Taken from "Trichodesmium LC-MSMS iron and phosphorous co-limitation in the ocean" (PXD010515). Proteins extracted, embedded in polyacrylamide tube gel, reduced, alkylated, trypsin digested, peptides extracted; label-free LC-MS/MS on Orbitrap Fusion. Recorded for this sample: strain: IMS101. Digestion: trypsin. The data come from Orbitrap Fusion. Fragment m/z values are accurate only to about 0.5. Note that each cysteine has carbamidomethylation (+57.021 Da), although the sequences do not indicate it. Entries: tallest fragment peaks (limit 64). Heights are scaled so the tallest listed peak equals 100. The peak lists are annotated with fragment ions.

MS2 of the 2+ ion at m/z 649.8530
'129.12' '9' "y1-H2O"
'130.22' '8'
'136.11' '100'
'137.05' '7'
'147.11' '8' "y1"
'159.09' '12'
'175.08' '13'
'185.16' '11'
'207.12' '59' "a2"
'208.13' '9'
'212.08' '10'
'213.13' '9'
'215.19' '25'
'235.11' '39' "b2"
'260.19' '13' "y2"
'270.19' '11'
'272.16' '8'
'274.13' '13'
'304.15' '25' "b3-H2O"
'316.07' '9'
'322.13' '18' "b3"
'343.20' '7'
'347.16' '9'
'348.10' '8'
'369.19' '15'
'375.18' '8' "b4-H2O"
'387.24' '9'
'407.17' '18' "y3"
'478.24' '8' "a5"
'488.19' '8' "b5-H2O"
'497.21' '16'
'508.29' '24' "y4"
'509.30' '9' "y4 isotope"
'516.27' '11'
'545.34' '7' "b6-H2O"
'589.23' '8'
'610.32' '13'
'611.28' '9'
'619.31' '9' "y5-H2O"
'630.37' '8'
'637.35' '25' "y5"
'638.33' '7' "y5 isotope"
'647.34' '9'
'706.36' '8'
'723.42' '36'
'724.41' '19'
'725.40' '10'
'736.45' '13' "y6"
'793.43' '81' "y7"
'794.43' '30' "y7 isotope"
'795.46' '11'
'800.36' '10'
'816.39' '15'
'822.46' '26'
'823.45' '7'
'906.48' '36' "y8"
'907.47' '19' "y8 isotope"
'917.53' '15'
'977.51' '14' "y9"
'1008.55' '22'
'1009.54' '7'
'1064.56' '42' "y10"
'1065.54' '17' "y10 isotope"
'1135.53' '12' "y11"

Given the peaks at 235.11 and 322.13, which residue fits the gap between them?
The distance between the peaks is 87.02, which fits the residue mass of serine (S), 87.03.

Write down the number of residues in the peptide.
Length: 12 residues.

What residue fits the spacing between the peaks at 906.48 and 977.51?
That is a gap of 71.03, so it matches alanine (A) (residue mass 71.04).

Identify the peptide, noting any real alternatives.
1. YASALGVETFLK, 99%

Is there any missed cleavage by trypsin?
Missed sites: 0.

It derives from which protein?
Histidinol dehydrogenase (hisD, Q110G8), residues 379 to 390.

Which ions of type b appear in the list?
b2 and b3.